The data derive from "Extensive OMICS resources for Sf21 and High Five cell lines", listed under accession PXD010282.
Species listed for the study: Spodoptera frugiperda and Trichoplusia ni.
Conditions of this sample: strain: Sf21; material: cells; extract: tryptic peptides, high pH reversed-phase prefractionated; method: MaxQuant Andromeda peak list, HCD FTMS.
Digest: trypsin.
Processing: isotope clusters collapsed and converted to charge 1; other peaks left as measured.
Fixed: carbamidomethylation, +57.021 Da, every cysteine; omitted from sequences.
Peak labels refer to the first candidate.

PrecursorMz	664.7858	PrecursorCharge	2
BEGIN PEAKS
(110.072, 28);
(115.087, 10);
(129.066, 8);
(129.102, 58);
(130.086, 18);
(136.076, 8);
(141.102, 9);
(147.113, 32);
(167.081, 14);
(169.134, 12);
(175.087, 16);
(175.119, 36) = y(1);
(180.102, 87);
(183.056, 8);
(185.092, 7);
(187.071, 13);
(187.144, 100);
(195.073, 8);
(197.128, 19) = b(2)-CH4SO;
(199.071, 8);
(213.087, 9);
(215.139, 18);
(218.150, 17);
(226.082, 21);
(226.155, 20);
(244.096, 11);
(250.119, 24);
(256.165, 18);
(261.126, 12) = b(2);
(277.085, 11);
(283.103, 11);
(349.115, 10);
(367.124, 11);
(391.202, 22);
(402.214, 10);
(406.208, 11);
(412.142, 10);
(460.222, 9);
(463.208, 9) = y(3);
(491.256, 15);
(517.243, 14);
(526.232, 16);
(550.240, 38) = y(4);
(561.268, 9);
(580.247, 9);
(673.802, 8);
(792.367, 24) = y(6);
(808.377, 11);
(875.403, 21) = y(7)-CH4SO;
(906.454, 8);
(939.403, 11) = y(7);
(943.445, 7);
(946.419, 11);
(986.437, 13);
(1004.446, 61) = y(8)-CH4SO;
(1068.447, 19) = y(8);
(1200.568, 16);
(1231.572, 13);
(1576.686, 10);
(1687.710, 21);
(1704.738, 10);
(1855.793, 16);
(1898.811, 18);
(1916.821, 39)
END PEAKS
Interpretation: IM[Oxidation]EM[Oxidation]ELSCQR
Probability: 0.90
Elemental formula: C51H89N15O20S3
Monoisotopic mass: 1327.5570 Da
Error: +0.0 ppm
Intensity explained: 21%
Backbone bonds with an ion: 6 of 9
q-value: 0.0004
Measured neutral mass: 1327.557 Da
Residues whose order the peaks leave open: I1-M2, E5-L6, C8-Q9